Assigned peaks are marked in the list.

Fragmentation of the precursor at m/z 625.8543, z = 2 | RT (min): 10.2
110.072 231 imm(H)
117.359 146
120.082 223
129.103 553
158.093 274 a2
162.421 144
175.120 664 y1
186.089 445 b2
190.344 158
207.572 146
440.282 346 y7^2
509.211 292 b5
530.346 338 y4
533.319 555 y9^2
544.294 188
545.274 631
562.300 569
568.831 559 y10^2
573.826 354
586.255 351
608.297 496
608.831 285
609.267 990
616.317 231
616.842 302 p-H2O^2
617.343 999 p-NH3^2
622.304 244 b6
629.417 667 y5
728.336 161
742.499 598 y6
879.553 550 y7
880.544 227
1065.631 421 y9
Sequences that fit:
1. NAGEHLVNLKR [almost certain, 99%]
PTMs: none
Molecular formula: C53H91N19O16
Cleavages seen: 7 of 10
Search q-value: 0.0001
Taxon: Acididesulfobacillus acetoxydans
Neutral mass: 1249.694 Da
Stretches of unproven order: G3-E4, N8-K10

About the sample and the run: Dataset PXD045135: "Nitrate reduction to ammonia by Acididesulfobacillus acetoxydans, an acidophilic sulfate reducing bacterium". Organism(s): Acididesulfobacillus acetoxydans. Digest: trypsin. Setup: Orbitrap Exploris 480, HCD.